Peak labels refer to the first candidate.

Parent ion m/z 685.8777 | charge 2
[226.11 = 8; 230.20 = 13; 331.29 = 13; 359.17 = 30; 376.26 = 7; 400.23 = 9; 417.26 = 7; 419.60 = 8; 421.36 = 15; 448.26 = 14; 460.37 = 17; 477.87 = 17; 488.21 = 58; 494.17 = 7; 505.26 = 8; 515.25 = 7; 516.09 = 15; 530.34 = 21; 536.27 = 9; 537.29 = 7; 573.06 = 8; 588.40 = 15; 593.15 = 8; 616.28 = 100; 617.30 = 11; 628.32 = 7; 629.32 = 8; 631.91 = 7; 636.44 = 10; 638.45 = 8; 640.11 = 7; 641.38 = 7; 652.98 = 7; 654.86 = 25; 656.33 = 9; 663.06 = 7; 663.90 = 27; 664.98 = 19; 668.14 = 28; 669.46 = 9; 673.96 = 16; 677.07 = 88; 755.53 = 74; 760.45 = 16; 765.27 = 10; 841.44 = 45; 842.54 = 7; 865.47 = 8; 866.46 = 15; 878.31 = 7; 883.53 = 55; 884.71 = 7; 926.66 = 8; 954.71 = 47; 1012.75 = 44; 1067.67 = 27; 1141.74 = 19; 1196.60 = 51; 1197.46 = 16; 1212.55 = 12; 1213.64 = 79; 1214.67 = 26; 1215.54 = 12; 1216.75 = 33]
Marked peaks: 417.26 -> y3; 530.34 -> y4; 755.53 -> y6; 883.53 -> y7; 1012.75 -> y8; 359.17 -> b1; 488.21 -> b2; 616.28 -> b3; 841.44 -> b5; 954.71 -> b6; 1067.67 -> b7; 1196.60 -> b8; 400.23 -> y3-NH3; 641.38 -> y5-NH3; 865.47 -> y7-H2O; 866.46 -> y7-NH3; 331.29 -> a1; 460.37 -> a2; 588.40 -> a3; 677.07 -> precursor-H2O^2+; 617.30 -> b3 13C; 842.54 -> b5 13C; 884.71 -> y7 13C; 1197.46 -> b8 13C
Best hit: [TMT6plex]-EEQPQLLER (very strong, 99%)
PTMs: a TMT 6/10/11-plex tag on the N-terminus; Share of listed intensity explained: 58%; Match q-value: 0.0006; Protein: Glutamate-rich protein 5 (ERICH5, Q6P6B1); Residues: 252-260; Precursor neutral mass: 1369.741 Da; Stretches of unproven order: P4-Q5

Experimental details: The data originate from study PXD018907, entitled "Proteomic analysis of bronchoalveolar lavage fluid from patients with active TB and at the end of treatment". The specimen is from Homo sapiens. Sample details: material: bronchoalveolar lavage fluid supernatant; mixed groups: active TB pretreatment and end of treatment in one TMT set; extract: albumin and IgG depleted, C18 StageTip fractionated peptides; fraction: fraction 1. Digested with trypsin. Fragmentation: CID; instrument: Orbitrap Fusion Lumos. MS2 resolution: low (0.5 m/z tolerance).